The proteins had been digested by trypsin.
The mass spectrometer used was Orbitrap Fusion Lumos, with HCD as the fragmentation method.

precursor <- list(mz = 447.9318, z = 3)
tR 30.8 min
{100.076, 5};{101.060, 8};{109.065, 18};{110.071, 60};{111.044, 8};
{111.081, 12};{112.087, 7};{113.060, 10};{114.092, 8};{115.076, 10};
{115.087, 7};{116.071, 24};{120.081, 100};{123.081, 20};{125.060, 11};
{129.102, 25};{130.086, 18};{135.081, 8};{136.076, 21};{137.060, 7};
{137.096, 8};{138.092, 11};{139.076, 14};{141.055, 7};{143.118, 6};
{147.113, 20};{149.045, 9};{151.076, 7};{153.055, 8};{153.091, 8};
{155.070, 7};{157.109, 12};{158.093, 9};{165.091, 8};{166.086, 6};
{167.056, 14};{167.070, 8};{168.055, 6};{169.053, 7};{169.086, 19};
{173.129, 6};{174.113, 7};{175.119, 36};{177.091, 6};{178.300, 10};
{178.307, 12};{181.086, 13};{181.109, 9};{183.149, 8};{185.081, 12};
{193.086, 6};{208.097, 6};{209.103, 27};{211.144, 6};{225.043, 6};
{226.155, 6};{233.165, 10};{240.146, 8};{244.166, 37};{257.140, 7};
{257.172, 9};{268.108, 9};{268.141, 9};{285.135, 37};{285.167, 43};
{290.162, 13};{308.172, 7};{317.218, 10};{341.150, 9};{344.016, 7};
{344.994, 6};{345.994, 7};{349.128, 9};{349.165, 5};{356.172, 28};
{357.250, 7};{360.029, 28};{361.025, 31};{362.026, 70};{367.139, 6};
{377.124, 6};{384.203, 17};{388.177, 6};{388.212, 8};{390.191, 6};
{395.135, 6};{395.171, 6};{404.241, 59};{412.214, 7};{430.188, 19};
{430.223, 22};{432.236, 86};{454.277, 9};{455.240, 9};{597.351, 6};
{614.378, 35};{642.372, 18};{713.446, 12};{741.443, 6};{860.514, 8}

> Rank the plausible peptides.
RQFPLVFHAVK (99%)

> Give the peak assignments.
147.113: y1 +K, 317.218: y3 +AV, 454.277: y4 +H, 285.167: b2 +RQ, 432.236: b3 +F, 642.372: b5 +PL, 741.443: b6 +V, 129.102: y1-H2O, 130.086: y1-NH3, 268.141: b2-NH3, 257.172: a2, 404.241: a3, 614.378: a5, 713.446: a6, 308.172: internal-HAV, 356.172: internal-FHA, 384.203: internal-VFH, 455.240: internal-VFHA, 110.071: H immonium, 112.087: R-NH3 immonium, 120.081: F immonium

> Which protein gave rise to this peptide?
RNA helicase (O3P69_009134, A0AAW0TAG5), residues 691 to 701.

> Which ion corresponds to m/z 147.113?
The peak at m/z 147.113 is y1: the last residue (K), charge 1+.

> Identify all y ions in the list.
y1, y3 and y4.

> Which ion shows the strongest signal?
m/z 120.081 is due to F immonium, that is, the immonium ion of phenylalanine.